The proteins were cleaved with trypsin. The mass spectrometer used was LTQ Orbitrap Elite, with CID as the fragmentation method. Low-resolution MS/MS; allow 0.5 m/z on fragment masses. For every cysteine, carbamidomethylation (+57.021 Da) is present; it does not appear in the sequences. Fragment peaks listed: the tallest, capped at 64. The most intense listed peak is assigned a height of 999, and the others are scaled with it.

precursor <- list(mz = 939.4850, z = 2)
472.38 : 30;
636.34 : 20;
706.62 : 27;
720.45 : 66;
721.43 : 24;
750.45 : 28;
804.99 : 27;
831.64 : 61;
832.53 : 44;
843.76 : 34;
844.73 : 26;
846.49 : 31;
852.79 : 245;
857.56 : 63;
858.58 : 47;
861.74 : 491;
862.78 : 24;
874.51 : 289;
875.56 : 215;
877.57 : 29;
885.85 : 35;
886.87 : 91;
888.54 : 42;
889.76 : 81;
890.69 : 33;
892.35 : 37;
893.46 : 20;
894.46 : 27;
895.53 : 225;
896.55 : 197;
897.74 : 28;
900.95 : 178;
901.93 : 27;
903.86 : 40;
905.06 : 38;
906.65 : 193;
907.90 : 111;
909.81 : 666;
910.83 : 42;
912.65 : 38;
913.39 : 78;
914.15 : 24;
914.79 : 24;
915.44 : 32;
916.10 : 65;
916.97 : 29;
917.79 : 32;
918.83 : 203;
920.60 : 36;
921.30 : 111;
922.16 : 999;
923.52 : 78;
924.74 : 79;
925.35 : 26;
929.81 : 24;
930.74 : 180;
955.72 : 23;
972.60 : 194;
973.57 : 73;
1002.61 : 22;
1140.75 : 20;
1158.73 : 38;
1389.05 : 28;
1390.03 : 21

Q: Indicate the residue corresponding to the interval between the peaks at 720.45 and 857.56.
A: They sit 137.11 apart, and that matches histidine (H) (residue mass 137.06).

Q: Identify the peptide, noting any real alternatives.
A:
* RIFSSEHDIFRESVR (prob. 0.99)

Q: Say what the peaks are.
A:
| m/z | ion |
|---|---|
| 861.74 | y14 2+ |
| 852.79 | b14 2+ or y14-H2O 2+ |
| 972.60 | b8 |
| 906.65 | y7 |
| 930.74 | precursor-H2O 2+ |
| 973.57 | b8 isotope |
| 720.45 | b6 |
| 857.56 | b7 |
| 888.54 | y7-H2O |
| 1158.73 | y9 |
| 472.38 | y4-H2O |
| 721.43 | b6 isotope |
| 1140.75 | y9-H2O |

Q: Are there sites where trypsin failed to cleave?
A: missed=2; after R1 and R11.

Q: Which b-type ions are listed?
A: b6, b7 and b8.